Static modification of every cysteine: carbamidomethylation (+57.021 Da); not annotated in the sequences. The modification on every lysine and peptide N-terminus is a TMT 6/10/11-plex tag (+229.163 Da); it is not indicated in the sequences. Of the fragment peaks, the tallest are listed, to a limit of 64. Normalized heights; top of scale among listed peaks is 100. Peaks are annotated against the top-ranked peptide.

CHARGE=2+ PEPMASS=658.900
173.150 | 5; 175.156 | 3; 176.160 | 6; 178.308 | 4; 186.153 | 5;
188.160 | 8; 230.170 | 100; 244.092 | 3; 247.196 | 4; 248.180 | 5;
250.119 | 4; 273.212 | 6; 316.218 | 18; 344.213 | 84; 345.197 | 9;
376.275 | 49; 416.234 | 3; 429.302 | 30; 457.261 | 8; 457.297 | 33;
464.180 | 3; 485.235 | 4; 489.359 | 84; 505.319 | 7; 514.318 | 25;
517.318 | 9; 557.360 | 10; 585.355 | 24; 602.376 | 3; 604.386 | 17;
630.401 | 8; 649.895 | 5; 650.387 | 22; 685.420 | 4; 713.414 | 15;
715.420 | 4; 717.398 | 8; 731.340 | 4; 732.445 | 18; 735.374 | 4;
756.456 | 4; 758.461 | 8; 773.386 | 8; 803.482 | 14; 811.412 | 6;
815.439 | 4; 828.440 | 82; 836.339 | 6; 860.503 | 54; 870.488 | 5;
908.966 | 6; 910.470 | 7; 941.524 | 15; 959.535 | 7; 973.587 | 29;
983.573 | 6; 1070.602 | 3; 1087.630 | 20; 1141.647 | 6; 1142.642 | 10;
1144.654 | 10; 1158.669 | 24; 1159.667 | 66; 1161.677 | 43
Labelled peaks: [(376.275, "y1"), (489.359, "y2"), (604.386, "y3"), (732.445, "y4"), (803.482, "y5"), (860.503, "y6"), (973.587, "y7"), (344.213, "b1"), (457.297, "b2"), (514.318, "b3"), (585.355, "b4"), (713.414, "b5"), (828.440, "b6"), (941.524, "b7"), (715.420, "y4-NH3"), (811.412, "b6-NH3"), (316.218, "a1"), (429.302, "a2"), (557.360, "a4"), (685.420, "a5"), (649.895, "parent-H2O^2"), (650.387, "parent-NH3^2"), (244.092, "internal QD"), (230.170, "tag ion")]
Matches:
1. NIGAQDLK (0.99)
Mods: only the fixed ones
Theoretical neutral mass: 1315.7865 Da
Cleavages seen: 7 of 7
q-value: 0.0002
From protein: Plastin-1 (Pls1, Q3V0K9)
Location: 212-219
Protein's organism: Mus musculus
Observed mass: 1315.785 Da
Cleavage: one end was not made by the enzyme

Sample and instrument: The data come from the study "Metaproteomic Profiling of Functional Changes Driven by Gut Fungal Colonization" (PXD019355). The sample was obtained from Mus musculus. Experimental condition: material: jejunal tissue. Digestion was done with trypsin. Tandem mass spectra were obtained on Orbitrap Fusion Lumos by means of HCD fragmentation.